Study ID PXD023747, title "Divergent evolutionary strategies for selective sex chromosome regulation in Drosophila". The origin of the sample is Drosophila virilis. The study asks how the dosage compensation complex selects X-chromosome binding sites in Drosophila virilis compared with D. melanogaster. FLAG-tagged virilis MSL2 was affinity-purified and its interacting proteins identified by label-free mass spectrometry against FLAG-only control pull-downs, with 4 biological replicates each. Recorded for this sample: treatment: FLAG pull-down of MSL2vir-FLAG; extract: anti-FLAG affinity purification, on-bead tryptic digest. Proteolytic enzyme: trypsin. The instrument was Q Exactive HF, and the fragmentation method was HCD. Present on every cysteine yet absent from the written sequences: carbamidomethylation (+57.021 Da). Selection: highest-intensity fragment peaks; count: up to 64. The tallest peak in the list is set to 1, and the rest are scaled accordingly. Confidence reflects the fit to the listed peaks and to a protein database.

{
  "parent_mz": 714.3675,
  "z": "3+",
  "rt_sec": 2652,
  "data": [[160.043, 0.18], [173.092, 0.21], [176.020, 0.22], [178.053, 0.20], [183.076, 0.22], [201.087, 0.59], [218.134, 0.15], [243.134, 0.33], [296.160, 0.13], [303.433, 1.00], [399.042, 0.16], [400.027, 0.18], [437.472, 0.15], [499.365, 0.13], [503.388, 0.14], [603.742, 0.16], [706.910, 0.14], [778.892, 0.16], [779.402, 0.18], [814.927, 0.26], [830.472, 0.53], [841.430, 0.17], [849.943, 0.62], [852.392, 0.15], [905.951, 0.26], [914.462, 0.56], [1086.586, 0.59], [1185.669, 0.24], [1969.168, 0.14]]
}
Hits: {"EAIEAANQEVANAPQSDKKK": 0.90}
Mods: none
Theoretical neutral mass: 2140.0760 Da
Intensity explained: 54%
Backbone bonds with an ion: 6 of 19
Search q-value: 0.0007
Organism: Drosophila virilis
Labelled peaks: 173.092 a2+; 183.076 b2-H2O+; 201.087 b2+; 243.134 int(IE); 296.160 b3-H2O+; 830.472 y7+; 841.430 y16-NH3++; 849.943 y16++; 905.951 y17-NH3++; 914.462 y17++; 1086.586 y10+; 1185.669 y11+